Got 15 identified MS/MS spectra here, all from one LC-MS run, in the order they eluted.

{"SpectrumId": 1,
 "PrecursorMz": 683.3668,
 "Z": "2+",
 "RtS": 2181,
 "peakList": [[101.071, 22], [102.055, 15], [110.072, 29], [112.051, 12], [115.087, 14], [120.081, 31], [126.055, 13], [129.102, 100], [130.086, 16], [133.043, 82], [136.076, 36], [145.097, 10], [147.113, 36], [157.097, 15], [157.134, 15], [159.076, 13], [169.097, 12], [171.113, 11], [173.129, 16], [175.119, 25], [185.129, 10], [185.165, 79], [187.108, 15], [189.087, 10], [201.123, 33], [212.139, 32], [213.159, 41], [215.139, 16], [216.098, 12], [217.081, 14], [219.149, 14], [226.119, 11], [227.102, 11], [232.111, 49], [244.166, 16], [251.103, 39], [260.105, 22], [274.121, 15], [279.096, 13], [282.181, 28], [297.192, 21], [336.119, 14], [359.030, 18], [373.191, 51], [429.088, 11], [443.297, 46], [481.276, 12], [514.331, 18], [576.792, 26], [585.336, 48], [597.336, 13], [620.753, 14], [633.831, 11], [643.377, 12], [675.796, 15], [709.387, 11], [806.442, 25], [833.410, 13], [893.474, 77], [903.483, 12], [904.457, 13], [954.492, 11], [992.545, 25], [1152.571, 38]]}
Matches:
- VLC[Carbamidomethyl]VSYEAPAKK as its M+1 isotope | 99%
Identified fragments: 102.055 immonium E, 129.102 y1-H2O+, 130.086 y1-NH3+, 133.043 immonium C(cam), 136.076 immonium Y, 147.113 y1+, 185.165 a2+, 213.159 b2+, 297.192 internal-PAK, 373.191 b3+, 443.297 y4+, 514.331 y5+, 576.792 y10++, 643.377 y6+, 806.442 y7+, 893.474 y8+, 992.545 y9+, 1152.571 y10+

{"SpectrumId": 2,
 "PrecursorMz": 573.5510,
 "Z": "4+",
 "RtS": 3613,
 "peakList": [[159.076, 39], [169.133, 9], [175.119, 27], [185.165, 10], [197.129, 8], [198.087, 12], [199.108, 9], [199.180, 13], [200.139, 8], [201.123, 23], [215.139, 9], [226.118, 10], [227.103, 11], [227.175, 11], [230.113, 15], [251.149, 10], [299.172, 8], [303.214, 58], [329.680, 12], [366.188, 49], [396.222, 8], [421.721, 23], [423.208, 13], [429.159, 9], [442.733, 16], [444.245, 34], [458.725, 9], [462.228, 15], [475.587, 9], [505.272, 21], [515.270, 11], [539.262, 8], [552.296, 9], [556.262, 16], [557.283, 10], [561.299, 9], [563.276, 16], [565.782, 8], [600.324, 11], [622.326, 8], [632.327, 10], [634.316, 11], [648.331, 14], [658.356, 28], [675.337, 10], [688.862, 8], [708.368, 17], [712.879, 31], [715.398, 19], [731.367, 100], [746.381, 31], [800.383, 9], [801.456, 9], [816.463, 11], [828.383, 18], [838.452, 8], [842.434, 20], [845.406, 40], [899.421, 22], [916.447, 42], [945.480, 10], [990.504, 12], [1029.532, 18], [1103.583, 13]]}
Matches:
- ASGTEAVHLPQGLLANPESDKR as its M+1 isotope | 99%
Identified fragments: 159.076 b2+, 175.119 y1+, 198.087 b3-H2O+, 199.108 internal-PE-CO, 199.180 internal-LL-CO, 226.118 internal-PQ, 227.103 internal-PE, 227.175 internal-LL, 251.149 internal-HL, 299.172 internal-QGL, 303.214 y2+, 366.188 y6++, 396.222 internal-LPQG, 423.208 y7++, 429.159 internal-PESD, 458.725 y8++, 475.587 y13+++, 505.272 y4+, 515.270 y9++, 565.782 b12-H2O++, 600.324 y11++, 622.326 b13-H2O++, 634.316 y5+, 712.879 y13++, 731.367 y6+, 828.383 y7-NH3+, 845.406 y7+, 899.421 y8-NH3+, 916.447 y8+, 945.480 b10-H2O+, 1029.532 y9+

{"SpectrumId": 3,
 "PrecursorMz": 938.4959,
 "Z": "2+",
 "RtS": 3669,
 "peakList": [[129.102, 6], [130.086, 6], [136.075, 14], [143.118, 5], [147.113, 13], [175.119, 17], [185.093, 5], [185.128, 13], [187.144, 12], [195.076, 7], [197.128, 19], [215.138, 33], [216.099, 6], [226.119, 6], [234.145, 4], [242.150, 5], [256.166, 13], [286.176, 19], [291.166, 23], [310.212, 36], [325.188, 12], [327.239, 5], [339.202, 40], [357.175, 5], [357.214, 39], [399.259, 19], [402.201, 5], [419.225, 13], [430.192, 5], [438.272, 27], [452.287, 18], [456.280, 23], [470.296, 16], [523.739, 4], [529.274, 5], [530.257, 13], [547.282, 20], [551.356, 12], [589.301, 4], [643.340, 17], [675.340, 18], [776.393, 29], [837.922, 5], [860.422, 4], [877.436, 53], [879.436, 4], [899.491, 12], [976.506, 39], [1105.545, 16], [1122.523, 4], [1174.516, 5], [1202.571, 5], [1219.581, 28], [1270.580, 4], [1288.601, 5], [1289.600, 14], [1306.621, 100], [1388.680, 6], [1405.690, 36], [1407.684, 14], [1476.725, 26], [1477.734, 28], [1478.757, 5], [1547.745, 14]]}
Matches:
- ITIAAVSNEVTTQQQGSK as its M+1 isotope | 99%
Identified fragments: 129.102 y1-H2O+, 130.086 y1-NH3+, 147.113 y1+, 185.128 internal-IA, 187.144 a2+, 197.128 b2-H2O+, 215.138 b2+, 234.145 y2+, 242.150 internal-AAV, 256.166 internal-IAA, 286.176 internal-TIA, 291.166 y3+, 310.212 b3-H2O+, 357.214 internal-TIAA, 399.259 b4+, 402.201 y4-NH3+, 419.225 y4+, 430.192 internal-VSNE, 452.287 b5-H2O+, 470.296 b5+, 529.274 y5-H2O+, 530.257 y5-NH3+, 547.282 y5+, 551.356 b6-H2O+, 675.340 y6+, 776.393 y7+, 877.436 y8+, 976.506 y9+, 1105.545 y10+, 1202.571 y11-NH3+, 1219.581 y11+, 1288.601 y12-H2O+, 1289.600 y12-NH3+, 1306.621 y12+, 1405.690 y13+, 1476.725 y14+, 1477.734 y14+ isotope

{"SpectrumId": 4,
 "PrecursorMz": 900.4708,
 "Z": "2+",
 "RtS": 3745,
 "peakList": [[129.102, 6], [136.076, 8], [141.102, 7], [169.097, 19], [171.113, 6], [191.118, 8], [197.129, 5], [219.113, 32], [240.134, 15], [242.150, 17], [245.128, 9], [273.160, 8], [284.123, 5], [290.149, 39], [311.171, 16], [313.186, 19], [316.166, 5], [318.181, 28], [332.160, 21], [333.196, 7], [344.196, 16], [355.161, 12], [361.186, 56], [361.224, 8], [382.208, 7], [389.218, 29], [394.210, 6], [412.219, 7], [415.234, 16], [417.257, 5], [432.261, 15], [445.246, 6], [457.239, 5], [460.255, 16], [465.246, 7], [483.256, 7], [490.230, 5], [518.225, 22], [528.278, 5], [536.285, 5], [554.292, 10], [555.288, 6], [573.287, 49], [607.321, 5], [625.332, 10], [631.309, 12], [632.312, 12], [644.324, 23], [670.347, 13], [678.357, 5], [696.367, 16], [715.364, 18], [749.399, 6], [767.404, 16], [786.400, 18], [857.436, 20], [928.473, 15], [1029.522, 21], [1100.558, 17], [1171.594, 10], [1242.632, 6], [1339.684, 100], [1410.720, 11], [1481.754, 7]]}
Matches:
- FAVAAPAAATAAAAAPEEAK as its M+1 isotope | 99%
Identified fragments: 129.102 y1-H2O+, 141.102 internal-AP-CO, 169.097 internal-AP, 171.113 internal-AV, 191.118 a2+, 219.113 b2+, 240.134 internal-AAP, 242.150 internal-AVA, 311.171 internal-AAPA, 313.186 internal-AVAA, 318.181 b3+, 361.224 a4+, 389.218 b4+, 412.219 internal-PAAAT, 432.261 a5+, 460.255 b5+, 483.256 internal-PAAATA, 573.287 y5+, 644.324 y6+, 670.347 y15++, 715.364 y7+, 786.400 y8+, 857.436 y9+, 928.473 y10+, 1029.522 y11+, 1100.558 y12+, 1171.594 y13+, 1242.632 y14+, 1339.684 y15+, 1410.720 y16+, 1481.754 y17+

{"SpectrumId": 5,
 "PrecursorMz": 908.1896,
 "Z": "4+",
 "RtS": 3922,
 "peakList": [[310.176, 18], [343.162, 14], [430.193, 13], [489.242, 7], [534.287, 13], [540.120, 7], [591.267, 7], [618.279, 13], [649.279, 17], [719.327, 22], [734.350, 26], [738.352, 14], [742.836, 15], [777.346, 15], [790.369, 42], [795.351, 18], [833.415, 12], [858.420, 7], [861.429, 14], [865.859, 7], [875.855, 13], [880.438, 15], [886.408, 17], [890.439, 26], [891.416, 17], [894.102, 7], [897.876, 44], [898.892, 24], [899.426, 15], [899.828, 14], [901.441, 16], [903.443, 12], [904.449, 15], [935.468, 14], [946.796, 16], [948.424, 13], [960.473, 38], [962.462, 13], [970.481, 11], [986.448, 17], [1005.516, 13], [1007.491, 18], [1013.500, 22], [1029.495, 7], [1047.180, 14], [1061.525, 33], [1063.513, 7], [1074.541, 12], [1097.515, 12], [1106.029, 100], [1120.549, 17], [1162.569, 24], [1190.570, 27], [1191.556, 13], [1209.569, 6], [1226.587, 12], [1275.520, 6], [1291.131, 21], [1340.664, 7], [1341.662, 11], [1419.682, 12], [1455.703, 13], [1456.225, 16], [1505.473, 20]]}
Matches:
- VDSSTTQASAVEQLPEDERVEHVDTEQLSAASAK as its M+2 isotope | 90%
Identified fragments: 534.287 y6+, 591.267 b6+, 719.327 b7+, 734.350 y14-H2O++, 790.369 b8+, 894.102 y24+++, 903.443 prec-NH3++++, 935.468 y17++, 946.796 y26+++, 948.424 b10+, 970.481 y27+++, 1005.516 y10+, 1029.495 b11-H2O+, 1063.513 b20-NH3++, 1097.515 y20-NH3++, 1106.029 y20++, 1120.549 y11+, 1162.569 y21++, 1226.587 y22++, 1291.131 y23++, 1340.664 y24++, 1419.682 y26++

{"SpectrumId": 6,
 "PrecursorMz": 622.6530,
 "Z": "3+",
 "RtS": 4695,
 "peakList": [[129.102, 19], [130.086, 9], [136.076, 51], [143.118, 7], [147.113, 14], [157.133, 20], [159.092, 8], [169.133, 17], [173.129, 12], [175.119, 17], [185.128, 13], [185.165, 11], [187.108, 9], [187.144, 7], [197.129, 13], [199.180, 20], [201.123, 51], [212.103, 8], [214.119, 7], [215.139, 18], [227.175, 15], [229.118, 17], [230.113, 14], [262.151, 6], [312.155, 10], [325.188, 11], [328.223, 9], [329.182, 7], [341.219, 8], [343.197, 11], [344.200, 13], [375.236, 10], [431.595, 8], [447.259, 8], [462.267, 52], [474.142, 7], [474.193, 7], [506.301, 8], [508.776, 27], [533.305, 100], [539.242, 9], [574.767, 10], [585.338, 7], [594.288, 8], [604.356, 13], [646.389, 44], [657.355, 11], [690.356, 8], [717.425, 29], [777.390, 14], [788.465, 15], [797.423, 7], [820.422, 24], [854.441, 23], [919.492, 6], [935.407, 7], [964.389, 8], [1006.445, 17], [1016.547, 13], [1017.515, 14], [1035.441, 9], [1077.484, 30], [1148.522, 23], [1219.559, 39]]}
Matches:
- LLDDHPEDAAAAIASISR as its M+1 isotope | 99%
Identified fragments: 157.133 internal-AI-CO, 173.129 internal-SI-CO, 175.119 y1+, 185.128 internal-AI, 199.180 a2+, 201.123 internal-SI, 214.119 internal-AAA, 227.175 b2+, 229.118 internal-LD, 262.151 y2+, 343.197 internal-AIAS, 375.236 y3+, 462.267 y4+, 533.305 y5+, 539.242 b10++, 574.767 b11++, 594.288 b5+, 646.389 y6+, 717.425 y7+, 788.465 y8+, 935.407 b8+, 1006.445 b9+, 1077.484 b10+, 1148.522 b11+, 1219.559 b12+

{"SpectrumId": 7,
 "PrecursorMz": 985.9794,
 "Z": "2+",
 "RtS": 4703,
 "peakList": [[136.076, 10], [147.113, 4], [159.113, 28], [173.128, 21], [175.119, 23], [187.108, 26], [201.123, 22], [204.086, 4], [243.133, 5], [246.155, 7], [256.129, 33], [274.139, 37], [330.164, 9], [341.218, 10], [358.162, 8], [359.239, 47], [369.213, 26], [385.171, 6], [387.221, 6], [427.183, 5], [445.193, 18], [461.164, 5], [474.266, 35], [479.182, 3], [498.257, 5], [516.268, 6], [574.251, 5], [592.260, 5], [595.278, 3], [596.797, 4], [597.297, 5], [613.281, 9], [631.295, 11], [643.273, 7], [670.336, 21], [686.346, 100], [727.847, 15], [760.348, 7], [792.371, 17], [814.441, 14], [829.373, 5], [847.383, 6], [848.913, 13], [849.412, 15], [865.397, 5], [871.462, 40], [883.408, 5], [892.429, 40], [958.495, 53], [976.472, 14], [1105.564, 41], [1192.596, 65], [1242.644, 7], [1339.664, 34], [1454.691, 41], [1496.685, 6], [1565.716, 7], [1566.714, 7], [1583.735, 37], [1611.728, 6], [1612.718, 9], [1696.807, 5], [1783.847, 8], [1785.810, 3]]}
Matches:
- SVSIEDFSFSGKPDDLAR as its M+1 isotope | 99%
Identified fragments: 159.113 a2+, 173.128 internal-SI-CO, 175.119 y1+, 187.108 b2+, 201.123 internal-SI, 243.133 internal-IE, 246.155 y2+, 256.129 b3-H2O+, 274.139 b3+, 330.164 internal-SIE, 358.162 internal-IED, 359.239 y3+, 369.213 b4-H2O+, 387.221 b4+, 445.193 internal-SIED, 474.266 y4+, 498.257 b5-H2O+, 516.268 b5+, 596.797 y11++, 597.297 y11++ isotope, 613.281 b6-H2O+, 631.295 b6+, 670.336 y12++, 686.346 y6+, 727.847 y13++, 760.348 b7-H2O+, 792.371 y14++, 814.441 y7+, 847.383 b8-H2O+, 848.913 y15++, 849.412 y15++ isotope, 865.397 b8+, 871.462 y8+, 892.429 y16++, 958.495 y9+, 976.472 prec-H2O++, 1105.564 y10+, 1192.596 y11+, 1339.664 y12+, 1454.691 y13+, 1496.685 b14+, 1565.716 y14-H2O+, 1566.714 y14-NH3+, 1583.735 y14+, 1611.728 b15+, 1612.718 b15+ isotope, 1696.807 y15+, 1783.847 y16+

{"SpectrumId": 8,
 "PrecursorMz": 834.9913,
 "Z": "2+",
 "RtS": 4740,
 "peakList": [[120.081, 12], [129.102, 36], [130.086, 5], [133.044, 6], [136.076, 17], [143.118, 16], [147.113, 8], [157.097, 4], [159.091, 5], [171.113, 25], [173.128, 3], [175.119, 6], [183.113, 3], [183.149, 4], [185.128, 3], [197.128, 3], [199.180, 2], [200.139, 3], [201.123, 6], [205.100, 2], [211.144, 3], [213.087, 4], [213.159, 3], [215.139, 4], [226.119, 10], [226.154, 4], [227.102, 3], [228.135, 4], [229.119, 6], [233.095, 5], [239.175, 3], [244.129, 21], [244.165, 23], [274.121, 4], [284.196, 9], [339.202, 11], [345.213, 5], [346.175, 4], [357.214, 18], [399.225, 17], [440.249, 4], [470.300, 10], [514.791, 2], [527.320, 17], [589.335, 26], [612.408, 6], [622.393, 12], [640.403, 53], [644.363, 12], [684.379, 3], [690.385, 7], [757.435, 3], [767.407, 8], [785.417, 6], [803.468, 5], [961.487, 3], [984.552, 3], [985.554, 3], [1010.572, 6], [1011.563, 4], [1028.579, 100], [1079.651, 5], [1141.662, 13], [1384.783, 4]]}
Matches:
- AVLDKIPQLTPFTPK as its M+1 isotope | 99%
Identified fragments: 120.081 immonium F, 129.102 y1-H2O+, 130.086 y1-NH3+, 143.118 a2+, 147.113 y1+, 171.113 b2+, 183.149 internal-IP-CO, 197.128 internal-LT-H2O, 201.123 internal-LD-CO, 211.144 internal-IP, 213.159 internal-VL, 215.139 internal-LT, 226.119 internal-PQ, 226.154 y2-H2O+, 229.119 internal-LD, 244.129 internal-DK, 244.165 y2+, 284.196 b3+, 339.202 internal-IPQ, 345.213 y3+, 346.175 internal-TPF, 357.214 internal-LDK, 399.225 b4+, 440.249 internal-PQLT, 470.300 internal-LDKI, 514.791 y9++, 527.320 b5+, 589.335 y5+, 612.408 a6+, 622.393 b6-H2O+, 640.403 b6+, 684.379 y12-NH3++, 690.385 y6+, 803.468 y7+, 1010.572 y9-H2O+, 1028.579 y9+, 1079.651 b10+, 1141.662 y10+, 1384.783 y12+

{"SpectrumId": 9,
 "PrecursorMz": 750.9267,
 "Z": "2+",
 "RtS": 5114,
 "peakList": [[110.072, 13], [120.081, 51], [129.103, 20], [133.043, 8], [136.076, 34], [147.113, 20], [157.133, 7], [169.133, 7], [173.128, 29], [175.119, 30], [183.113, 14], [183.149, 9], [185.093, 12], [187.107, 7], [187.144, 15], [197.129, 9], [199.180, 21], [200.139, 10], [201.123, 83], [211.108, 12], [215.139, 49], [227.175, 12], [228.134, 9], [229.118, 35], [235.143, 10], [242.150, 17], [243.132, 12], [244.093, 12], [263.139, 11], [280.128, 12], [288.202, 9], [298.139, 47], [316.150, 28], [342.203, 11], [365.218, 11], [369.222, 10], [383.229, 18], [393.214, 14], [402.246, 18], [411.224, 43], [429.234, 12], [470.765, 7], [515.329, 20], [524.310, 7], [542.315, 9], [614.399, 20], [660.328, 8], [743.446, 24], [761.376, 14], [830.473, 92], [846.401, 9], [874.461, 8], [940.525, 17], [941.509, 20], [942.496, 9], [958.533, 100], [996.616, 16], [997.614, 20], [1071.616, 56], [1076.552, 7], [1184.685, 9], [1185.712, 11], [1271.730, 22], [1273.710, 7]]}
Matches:
- EVSLLQSEVINLR as its M+1 isotope | 99%
Identified fragments: 175.119 y1+, 187.107 internal-VS, 199.180 internal-LL-CO, 200.139 internal-IN-CO, 201.123 a2+, 211.108 b2-H2O+, 227.175 internal-LL, 228.134 internal-IN, 229.118 b2+, 242.150 internal-LQ, 288.202 y2+, 298.139 b3-H2O+, 316.150 b3+, 342.203 internal-EVI, 402.246 y3+, 411.224 b4-H2O+, 429.234 b4+, 470.765 y8-H2O++, 515.329 y4+, 524.310 b5-H2O+, 542.315 b5+, 614.399 y5+, 743.446 y6+, 830.473 y7+, 940.525 y8-H2O+, 941.509 y8-NH3+, 958.533 y8+, 1071.616 y9+, 1271.730 y11+

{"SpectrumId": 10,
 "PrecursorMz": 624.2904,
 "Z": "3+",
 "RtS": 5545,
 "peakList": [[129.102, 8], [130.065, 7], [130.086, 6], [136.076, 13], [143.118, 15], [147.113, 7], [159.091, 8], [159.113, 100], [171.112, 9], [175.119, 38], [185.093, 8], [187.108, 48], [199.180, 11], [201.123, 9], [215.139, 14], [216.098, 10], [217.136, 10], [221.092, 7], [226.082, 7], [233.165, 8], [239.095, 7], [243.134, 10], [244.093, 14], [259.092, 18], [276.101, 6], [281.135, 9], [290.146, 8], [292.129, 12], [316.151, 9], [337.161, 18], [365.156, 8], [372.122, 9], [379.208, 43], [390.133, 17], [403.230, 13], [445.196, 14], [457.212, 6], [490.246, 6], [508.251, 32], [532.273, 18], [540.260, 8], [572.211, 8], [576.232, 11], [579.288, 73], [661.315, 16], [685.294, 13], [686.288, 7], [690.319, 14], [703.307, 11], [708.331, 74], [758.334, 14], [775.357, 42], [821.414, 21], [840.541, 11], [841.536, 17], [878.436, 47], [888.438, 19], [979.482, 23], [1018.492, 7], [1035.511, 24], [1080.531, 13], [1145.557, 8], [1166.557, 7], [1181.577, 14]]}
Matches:
- ENMSQIMFLNEELDR as its M+2 isotope | 99%
Identified fragments: 175.119 y1+, 216.098 a2+, 226.082 b2-H2O+, 244.093 b2+, 290.146 y2+, 403.230 y3+, 532.273 y4+, 572.211 b5-H2O+, 661.315 y5+, 685.294 b6-H2O+, 686.288 b6-NH3+, 703.307 b6+, 758.334 y6-NH3+, 775.357 y6+, 888.438 y7+, 1018.492 y8-NH3+, 1035.511 y8+, 1166.557 y9+

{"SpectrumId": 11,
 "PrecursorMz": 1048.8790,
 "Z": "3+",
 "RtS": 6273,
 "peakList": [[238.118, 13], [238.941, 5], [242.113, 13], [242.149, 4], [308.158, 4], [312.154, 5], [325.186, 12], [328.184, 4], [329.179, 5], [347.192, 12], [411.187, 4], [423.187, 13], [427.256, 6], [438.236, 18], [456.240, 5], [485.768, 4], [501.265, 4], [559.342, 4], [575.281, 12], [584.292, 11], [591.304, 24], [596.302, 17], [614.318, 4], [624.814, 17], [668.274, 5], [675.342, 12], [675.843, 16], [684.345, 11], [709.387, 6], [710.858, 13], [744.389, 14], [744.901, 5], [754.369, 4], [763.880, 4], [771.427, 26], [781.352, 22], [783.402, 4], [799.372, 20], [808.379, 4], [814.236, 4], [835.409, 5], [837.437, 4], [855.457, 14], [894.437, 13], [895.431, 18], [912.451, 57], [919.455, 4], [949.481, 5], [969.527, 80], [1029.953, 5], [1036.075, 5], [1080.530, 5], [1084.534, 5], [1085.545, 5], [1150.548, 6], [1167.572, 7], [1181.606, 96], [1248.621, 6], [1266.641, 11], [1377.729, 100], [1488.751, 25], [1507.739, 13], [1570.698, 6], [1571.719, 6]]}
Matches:
- EPVDMNILPASVTASIQPVPDPTPDVIAEK as its M+1 isotope | 90%
Identified fragments: 242.149 internal-IQ, 308.158 b3-H2O+, 312.154 internal-PVD, 325.186 internal-QPV, 328.184 internal-DVI, 329.179 y3-H2O+, 347.192 y3+, 411.187 internal-PDPT, 423.187 b4-H2O+, 559.342 y5+, 591.304 y11++, 668.274 b6-H2O+, 744.389 y14-H2O++, 771.427 y7+, 781.352 b7-H2O+, 799.372 b7+, 894.437 b8-H2O+, 895.431 b8-NH3+, 912.451 b8+, 969.527 y9+, 1080.530 b10+, 1150.548 b11-NH3+, 1167.572 b11+, 1181.606 y11+, 1248.621 b12-H2O+, 1266.641 b12+, 1377.729 y13+, 1488.751 y14-NH3+, 1507.739 b15-H2O+

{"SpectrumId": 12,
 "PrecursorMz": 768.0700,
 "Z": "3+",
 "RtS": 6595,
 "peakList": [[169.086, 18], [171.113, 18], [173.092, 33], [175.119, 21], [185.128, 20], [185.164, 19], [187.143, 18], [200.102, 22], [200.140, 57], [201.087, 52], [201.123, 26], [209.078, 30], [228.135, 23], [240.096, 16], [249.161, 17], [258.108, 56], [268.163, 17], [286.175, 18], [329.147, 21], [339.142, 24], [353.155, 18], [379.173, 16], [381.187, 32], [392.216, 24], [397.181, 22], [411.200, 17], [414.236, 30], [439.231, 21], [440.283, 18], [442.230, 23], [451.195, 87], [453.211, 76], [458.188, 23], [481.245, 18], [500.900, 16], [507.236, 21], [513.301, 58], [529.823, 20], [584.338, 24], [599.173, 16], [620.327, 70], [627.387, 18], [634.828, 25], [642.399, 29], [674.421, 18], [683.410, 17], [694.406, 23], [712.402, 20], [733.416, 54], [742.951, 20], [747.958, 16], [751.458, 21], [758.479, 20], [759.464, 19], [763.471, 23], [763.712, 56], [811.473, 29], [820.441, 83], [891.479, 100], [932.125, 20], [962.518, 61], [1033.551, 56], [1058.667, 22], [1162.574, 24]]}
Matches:
- TALQVAQVAEQEAAASILDSASK as its M+1 isotope | 99%
Identified fragments: 173.092 b2+, 268.163 b3-H2O+, 286.175 b3+, 329.147 internal-AEQ, 392.216 y4+, 414.236 b4+, 458.188 internal-AEQE, 507.236 y5+, 513.301 b5+, 584.338 b6+, 620.327 y6+, 712.402 b7+, 733.416 y7+, 811.473 b8+, 820.441 y8+, 891.479 y9+, 962.518 y10+, 1033.551 y11+, 1162.574 y12+

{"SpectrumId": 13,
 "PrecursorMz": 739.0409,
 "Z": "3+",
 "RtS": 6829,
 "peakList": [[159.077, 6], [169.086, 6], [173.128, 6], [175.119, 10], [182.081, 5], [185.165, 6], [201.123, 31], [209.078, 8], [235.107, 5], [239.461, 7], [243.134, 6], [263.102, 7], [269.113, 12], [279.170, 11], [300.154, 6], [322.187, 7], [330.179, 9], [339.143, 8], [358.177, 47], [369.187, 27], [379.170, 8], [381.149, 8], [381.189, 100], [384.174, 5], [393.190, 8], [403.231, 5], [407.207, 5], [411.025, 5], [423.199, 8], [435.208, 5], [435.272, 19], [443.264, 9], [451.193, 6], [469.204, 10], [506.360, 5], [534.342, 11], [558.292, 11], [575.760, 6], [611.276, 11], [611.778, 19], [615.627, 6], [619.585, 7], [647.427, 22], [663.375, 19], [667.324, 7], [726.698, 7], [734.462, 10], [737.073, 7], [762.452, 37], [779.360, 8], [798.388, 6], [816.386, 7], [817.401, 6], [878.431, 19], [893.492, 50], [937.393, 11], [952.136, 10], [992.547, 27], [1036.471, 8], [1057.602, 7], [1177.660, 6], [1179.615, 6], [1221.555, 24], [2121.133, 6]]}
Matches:
- DALEQHNEVNAVMDLVLFR as its M+2 isotope | 99%
Identified fragments: 159.077 a2+, 175.119 y1+, 300.154 b3+, 322.187 y2+, 339.143 b6-NH3++, 435.272 y3+, 469.204 b8++, 534.342 y4+, 575.760 b10++, 611.276 b11++, 611.778 b11++ isotope, 647.427 y5+, 762.452 y6+, 893.492 y7+, 937.393 b8+, 992.547 y8+, 1036.471 b9+, 1177.660 y10+, 1221.555 b11+

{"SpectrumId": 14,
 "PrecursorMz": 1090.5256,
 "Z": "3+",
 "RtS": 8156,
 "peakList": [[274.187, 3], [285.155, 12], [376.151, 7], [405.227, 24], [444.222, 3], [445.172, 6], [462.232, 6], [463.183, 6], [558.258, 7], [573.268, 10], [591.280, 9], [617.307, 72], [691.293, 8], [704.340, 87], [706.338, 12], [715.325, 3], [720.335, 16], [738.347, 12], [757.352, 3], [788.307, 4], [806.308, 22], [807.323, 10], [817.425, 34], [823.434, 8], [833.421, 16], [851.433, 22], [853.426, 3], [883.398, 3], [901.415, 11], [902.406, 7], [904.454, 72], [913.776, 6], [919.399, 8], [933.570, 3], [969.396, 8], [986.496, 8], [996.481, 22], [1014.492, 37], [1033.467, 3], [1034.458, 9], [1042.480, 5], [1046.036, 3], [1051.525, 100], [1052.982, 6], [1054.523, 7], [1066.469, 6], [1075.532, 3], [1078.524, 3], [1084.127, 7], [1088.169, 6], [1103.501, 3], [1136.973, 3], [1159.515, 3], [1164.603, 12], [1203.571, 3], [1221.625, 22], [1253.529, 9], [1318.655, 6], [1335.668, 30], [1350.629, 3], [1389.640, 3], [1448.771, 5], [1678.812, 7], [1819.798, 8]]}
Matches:
- SGIGFEFLYPDYSIDDINGLFSLSPDMVR as its M+2 isotope | 99%
Identified fragments: 274.187 y2+, 285.155 internal-ING, 376.151 internal-YPD, 405.227 y3+, 444.222 b5-H2O+, 462.232 b5+, 463.183 internal-PDYS, 573.268 b6-H2O+, 591.280 b6+, 617.307 y5+, 691.293 internal-PDYSID, 704.340 y6+, 720.335 b7-H2O+, 738.347 b7+, 817.425 y7+, 823.434 a8+, 833.421 b8-H2O+, 851.433 b8+, 904.454 y8+, 986.496 a9+, 996.481 b9-H2O+, 1014.492 b9+, 1051.525 y9+, 1164.603 y10+, 1221.625 y11+, 1318.655 y12-NH3+, 1335.668 y12+, 1389.640 b12+, 1448.771 y13+, 1678.812 y15+, 1819.798 b16+

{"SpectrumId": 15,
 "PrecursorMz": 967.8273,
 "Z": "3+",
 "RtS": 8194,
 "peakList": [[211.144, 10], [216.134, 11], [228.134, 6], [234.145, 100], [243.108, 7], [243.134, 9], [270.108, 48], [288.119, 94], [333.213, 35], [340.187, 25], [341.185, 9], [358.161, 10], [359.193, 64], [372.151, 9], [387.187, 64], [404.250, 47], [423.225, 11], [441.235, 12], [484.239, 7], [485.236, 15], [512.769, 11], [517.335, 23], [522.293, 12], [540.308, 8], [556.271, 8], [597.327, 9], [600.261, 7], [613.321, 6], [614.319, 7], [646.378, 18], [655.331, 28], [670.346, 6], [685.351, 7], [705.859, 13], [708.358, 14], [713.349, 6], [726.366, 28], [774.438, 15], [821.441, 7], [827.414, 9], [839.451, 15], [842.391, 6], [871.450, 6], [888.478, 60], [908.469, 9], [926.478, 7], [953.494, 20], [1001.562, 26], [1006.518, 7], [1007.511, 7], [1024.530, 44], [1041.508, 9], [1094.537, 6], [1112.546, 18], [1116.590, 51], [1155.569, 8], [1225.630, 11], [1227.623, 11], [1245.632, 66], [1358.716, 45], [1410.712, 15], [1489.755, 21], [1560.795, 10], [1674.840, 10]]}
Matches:
- ATDVPIETVDALNAMLEDINQELAVSK as its M+2 isotope | 99%
Identified fragments: 211.144 internal-PI, 216.134 y2-H2O+, 228.134 internal-LN, 234.145 y2+, 243.108 internal-NQ, 243.134 internal-IE, 270.108 b3-H2O+, 288.119 b3+, 333.213 y3+, 340.187 internal-PIE, 358.161 internal-LED, 359.193 a4+, 372.151 internal-NQE, 387.187 b4+, 404.250 y4+, 441.235 internal-PIET, 484.239 b5+, 485.236 internal-INQE, 517.335 y5+, 597.327 b6+, 614.319 y11-H2O++, 646.378 y6+, 655.331 internal-PIETVD, 708.358 b7-H2O+, 726.366 b7+, 774.438 y7+, 827.414 b8+, 871.450 y8-NH3+, 888.478 y8+, 908.469 b9-H2O+, 926.478 b9+, 1001.562 y9+, 1041.508 b10+, 1094.537 b11-H2O+, 1112.546 b11+, 1116.590 y10+, 1225.630 b12+, 1227.623 y11-H2O+, 1245.632 y11+, 1358.716 y12+, 1410.712 b14+, 1489.755 y13+, 1560.795 y14+, 1674.840 y15+

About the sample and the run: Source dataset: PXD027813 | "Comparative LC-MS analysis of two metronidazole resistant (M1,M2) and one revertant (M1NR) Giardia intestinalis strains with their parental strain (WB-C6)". Sample species: Giardia lamblia ATCC 50803. Trophozoites grown to 80% confluence in TYI-S-33, PBS-washed pellets lysed in octyl glucopyranoside/6 M urea, reduced, alkylated, on-filter trypsin digest; label-free 150 min C18 reversed-phase gradient on Q Exactive Plus Orbitrap. Conditions of this sample: material: trophozoite cells; medium: TYI-S-33; strain: WB-C6; genotype: parental, metronidazole sensitive. Cleavage enzyme: trypsin. Mass spectrometer: Q Exactive Plus. Fragmentation method: HCD.